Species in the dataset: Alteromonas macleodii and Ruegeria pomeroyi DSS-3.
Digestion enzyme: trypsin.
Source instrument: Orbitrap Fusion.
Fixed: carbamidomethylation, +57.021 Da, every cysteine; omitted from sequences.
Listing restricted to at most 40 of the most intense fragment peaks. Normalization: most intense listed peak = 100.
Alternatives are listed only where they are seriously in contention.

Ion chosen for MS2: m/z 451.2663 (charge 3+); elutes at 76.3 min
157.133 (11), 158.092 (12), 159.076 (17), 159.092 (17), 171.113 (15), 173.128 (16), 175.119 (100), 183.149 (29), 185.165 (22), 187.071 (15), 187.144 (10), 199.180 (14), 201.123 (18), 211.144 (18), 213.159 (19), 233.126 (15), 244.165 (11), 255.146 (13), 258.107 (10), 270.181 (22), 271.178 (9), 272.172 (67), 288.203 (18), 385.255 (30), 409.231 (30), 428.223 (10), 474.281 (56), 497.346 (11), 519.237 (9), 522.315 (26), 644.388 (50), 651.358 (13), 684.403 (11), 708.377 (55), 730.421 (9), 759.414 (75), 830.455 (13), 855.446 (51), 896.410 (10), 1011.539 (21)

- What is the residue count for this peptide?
  Number of residues: 12.

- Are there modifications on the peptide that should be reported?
  No reportable modification.

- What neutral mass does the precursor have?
  In daltons, 1350.777, from (m/z − 1.00728) × 3.

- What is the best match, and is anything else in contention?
  KVLGVFGELHPR (prob. 99%)

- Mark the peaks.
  [(175.119, "y1 +R"), (272.172, "y2 +P"), (409.231, "y3 +H"), (522.315, "y4 +L"), (651.358, "y5 +E"), (708.377, "y6 +G"), (855.446, "y7 +F"), (428.223, "y7 2+"), (1011.539, "y9 +GV"), (497.346, "b5"), (158.092, "y1-NH3"), (255.146, "y2-NH3"), (211.144, "b2-NH3"), (684.403, "b7-NH3"), (159.076, "int(GE-CO)"), (171.113, "int(LG)"), (185.165, "int(VL-CO)"), (187.071, "int(GE)"), (213.159, "int(VL)"), (270.181, "int(VLG)")]

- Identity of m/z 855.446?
  The identity of the m/z 855.446 peak is y7: the last 7 residues (FGELHPR), charge 1+.

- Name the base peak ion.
  You are looking at y1 at m/z 175.119, which corresponds to the last residue (R), charge 1+.

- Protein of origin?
  Phenylalanine--tRNA ligase beta subunit (pheT, Q5LMS3, Ruegeria pomeroyi), residues 656 to 667.

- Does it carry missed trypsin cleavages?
  Yes, 1; the enzyme did not cut after K1.